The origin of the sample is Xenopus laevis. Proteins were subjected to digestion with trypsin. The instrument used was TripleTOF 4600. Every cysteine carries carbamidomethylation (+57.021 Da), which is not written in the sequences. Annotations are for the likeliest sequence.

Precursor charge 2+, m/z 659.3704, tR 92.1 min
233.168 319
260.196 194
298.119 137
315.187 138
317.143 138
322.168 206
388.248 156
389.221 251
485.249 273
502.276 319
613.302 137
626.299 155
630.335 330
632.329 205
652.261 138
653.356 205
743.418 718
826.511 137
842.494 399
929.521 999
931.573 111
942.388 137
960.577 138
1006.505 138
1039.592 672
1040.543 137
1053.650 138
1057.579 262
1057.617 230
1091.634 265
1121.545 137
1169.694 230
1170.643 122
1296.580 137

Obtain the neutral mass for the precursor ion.
Subtract 1.00728 from the m/z and multiply the result by 2: 1316.726 Da.

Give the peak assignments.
{"y5": 502.276, "y6 +Q": 630.335, "y7 +L": 743.418, "y8 +V": 842.494, "y9 +S": 929.521, "y10 +Q": 1057.579, "b3 +FLQ": 389.221, "y5-NH3": 485.249, "y6-NH3": 613.302, "y10-NH3": 1040.543, "a2": 233.168}

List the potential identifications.
FLQSVLQNGVGR
Estimated probability: 99%

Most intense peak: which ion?
The ion at m/z 929.521 is y9, corresponding to the last 9 residues (SVLQNGVGR), charge 1+.

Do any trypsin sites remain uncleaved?
The peptide contains none.